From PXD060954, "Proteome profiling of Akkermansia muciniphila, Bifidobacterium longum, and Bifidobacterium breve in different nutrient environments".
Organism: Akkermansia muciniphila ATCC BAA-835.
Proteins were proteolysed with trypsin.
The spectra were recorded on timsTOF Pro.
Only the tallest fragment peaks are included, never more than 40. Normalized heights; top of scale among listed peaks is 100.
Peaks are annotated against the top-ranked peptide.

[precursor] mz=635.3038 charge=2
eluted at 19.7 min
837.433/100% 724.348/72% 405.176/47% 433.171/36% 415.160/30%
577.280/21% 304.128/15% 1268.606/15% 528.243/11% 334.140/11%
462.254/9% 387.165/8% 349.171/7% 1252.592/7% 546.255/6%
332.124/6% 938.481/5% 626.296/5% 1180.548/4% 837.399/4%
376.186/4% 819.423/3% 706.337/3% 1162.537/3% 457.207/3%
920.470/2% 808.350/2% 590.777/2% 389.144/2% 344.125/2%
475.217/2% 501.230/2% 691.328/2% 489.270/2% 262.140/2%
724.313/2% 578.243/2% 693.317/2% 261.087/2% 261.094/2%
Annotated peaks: y2 +DK 262.140 | y3 +S 349.171 | y4 +L 462.254 | y5 +D 577.280 | y6 +F 724.348 | y7 +L 837.433 | y8 +T 938.481 | b3 +AN(-17.03)Y 332.124 | b4 +T 433.171 | b5 +L 546.255 | b6 +F 693.317 | b7 +D 808.350 | y6-H2O 706.337 | y7-H2O 819.423 | y8-H2O 920.470 | y10-H2O 1180.548 | y10-H2O 2+ 590.777 | b4-H2O 415.160 | b5-H2O 528.243 | a3 304.128 | a4 405.176 | prec-H2O 2+ 626.296 | N(-17.03)Y internal 261.087 | LFD internal 376.186 | N(-17.03)YTL internal 475.217 | LFDL internal 489.270
Matches:
1. AN(-17.03)YTLFDLSDK (prob. 70%)
Observed mass: 1268.593 Da